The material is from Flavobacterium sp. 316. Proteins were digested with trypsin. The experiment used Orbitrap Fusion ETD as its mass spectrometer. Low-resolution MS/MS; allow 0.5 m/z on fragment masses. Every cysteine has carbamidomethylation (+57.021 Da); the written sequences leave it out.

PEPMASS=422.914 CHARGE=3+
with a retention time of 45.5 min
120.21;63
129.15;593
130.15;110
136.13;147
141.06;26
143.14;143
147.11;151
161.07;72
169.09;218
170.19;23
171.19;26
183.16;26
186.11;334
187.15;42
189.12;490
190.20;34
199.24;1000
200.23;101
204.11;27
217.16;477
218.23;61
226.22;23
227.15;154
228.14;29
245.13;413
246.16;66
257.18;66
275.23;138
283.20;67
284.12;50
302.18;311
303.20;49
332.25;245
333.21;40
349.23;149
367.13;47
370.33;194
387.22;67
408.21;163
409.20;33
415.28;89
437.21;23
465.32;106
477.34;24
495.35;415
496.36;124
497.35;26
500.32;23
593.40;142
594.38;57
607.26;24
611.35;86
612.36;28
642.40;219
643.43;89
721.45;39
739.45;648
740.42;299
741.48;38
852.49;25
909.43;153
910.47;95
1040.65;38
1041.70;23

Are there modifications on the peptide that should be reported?
None to report.

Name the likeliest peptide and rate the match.
LIMGLPFYGKK
Reliability: 99%

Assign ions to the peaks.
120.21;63 [imm F]
129.15;593 [y1-H2O]
130.15;110 [?]
136.13;147 [imm Y]
141.06;26 [?]
143.14;143 [?]
147.11;151 [y1]
161.07;72 [?]
169.09;218 [?]
170.19;23 [?]
171.19;26 [?]
183.16;26 [?]
186.11;334 [?]
187.15;42 [?]
189.12;490 [?]
190.20;34 [?]
199.24;1000 [a2]
200.23;101 [?]
204.11;27 [?]
217.16;477 [?]
218.23;61 [?]
226.22;23 [?]
227.15;154 [b2]
228.14;29 [?]
245.13;413 [?]
246.16;66 [?]
257.18;66 [y2-H2O]
275.23;138 [y2]
283.20;67 [?]
284.12;50 [?]
302.18;311 [?]
303.20;49 [?]
332.25;245 [y3]
333.21;40 [?]
349.23;149 [?]
367.13;47 [?]
370.33;194 [y6²⁺]
387.22;67 [?]
408.21;163 [?]
409.20;33 [?]
415.28;89 [b4]
437.21;23 [?]
465.32;106 [?]
477.34;24 [y4-H2O]
495.35;415 [y4]
496.36;124 [y4 iso1]
497.35;26 [?]
500.32;23 [?]
593.40;142 [?]
594.38;57 [?]
607.26;24 [?]
611.35;86 [?]
612.36;28 [?]
642.40;219 [y5]
643.43;89 [y5 iso1]
721.45;39 [?]
739.45;648 [y6]
740.42;299 [y6 iso1]
741.48;38 [?]
852.49;25 [y7]
909.43;153 [y8]
910.47;95 [y8 iso1]
1040.65;38 [y9]
1041.70;23 [y9 iso1]

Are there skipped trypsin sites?
1 found, after K10.

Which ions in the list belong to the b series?
b2 and b4.

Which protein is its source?
chitinase (NU08_0560, A0A444W5N3, Flavobacterium anhuiense), residues 304 to 314; it is shared, with other genes numbering 2.

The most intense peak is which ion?
Peak at m/z 199.24, assigned a2: the first 2 residues (LI), charge 1+, minus CO.